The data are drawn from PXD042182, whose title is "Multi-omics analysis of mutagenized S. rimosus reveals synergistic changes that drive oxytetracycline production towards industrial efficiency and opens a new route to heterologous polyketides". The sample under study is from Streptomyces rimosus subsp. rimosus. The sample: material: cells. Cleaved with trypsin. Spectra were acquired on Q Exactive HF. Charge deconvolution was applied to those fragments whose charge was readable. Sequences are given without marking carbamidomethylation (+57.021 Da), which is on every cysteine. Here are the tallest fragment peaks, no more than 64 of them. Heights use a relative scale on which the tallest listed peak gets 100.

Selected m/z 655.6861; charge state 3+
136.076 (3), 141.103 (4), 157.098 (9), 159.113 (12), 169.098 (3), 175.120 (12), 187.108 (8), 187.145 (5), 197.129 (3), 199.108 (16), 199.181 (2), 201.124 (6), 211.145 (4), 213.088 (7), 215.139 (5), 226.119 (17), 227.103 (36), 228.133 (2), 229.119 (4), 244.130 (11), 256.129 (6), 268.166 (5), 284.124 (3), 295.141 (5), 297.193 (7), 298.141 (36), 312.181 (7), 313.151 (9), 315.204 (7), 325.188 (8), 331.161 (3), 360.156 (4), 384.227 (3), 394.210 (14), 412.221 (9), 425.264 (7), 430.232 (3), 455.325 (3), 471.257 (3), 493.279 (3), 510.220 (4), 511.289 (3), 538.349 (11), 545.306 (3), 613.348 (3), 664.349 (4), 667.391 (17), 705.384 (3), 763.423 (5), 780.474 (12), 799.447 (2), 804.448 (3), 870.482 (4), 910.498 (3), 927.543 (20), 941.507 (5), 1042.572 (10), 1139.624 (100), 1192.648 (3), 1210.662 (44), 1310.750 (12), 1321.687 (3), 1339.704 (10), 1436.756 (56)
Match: VGSVSVPEAPDFLELLHR
Confidence in the match: 99%
Modified residues: none; Elemental formula: C89H141N23O27; Calculated monoisotopic mass: 1964.0367 Da; Error: -0.1 ppm; Cleavages seen: 15 of 17; Protein: Branched-chain amino acid aminotransferase (SRIMR7_35920, A0ABY3ZCF4); Protein positions: 240-257; Species: Streptomyces rimosus; Precursor neutral mass: 1964.036 Da; Residues whose order the peaks leave open: V1-G2, V4-S5
Matched peaks: y_1 (175.120); y_2 (312.181); y_3 (425.264); y_4 (538.349); y_5 (667.391); y_6 (780.474); y_7 (927.543); y_8 (1042.572); y_9 (1139.624); y_10 (1210.662); y_11 (1339.704); y_12 (1436.756); b_2 (157.098); b_3 (244.130); b_5 (430.232); y_10-H2O (1192.648); y_11-H2O (1321.687); b_3-H2O (226.119); b_4-H2O (325.188); b_5-H2O (412.221); b_6-H2O (511.289); int AP-CO (141.103); int SV-CO (159.113); int AP (169.098); int SV (187.108); int VP (197.129); int PE-CO (199.108); int PD (213.088); int PE (227.103); int APD (284.124); int PEA (298.141); int GSVS (331.161); int PDF (360.156); int ELLH (493.279); int PEAPD (510.220)